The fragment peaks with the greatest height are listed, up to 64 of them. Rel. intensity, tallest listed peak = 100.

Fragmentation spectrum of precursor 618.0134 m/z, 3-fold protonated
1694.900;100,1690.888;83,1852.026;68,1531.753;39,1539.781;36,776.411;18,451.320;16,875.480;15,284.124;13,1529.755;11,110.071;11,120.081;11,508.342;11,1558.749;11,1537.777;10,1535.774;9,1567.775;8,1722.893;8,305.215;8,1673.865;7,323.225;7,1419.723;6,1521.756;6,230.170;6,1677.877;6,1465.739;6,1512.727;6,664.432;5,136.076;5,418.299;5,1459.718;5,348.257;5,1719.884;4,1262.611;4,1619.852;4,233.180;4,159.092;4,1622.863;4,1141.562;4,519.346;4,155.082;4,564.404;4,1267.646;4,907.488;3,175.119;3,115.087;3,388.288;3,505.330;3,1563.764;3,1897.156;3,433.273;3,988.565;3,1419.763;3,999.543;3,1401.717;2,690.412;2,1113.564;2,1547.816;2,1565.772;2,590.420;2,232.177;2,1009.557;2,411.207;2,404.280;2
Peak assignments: 451.320 is y1 +K[+304.2071]; 564.404 is y2 +L; 1419.763 is y9; 433.273 is b1 +[+304.2071]-Q; 1141.562 is b7; 1401.717 is b9 +FL; 1113.564 is a7; 1852.026 is prec; 120.081 is imm F; 305.215 is whole tag
Candidates: {"[+304.2071]-QMEQVAQFLK[+304.2071] plus a sodium ion in place of a proton (+21.982 Da), site not determined": 0.30}
Measured neutral mass: 1851.018 Da

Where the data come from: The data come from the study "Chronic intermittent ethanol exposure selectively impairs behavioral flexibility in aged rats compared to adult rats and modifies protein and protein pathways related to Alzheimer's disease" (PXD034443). Sample organism: Rattus norvegicus. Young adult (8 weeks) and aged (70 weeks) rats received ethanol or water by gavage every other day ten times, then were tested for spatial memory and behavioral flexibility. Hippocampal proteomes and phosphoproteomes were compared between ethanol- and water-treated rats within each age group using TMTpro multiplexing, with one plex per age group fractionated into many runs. Digestion protease: trypsin. Instrument used: Q Exactive HF.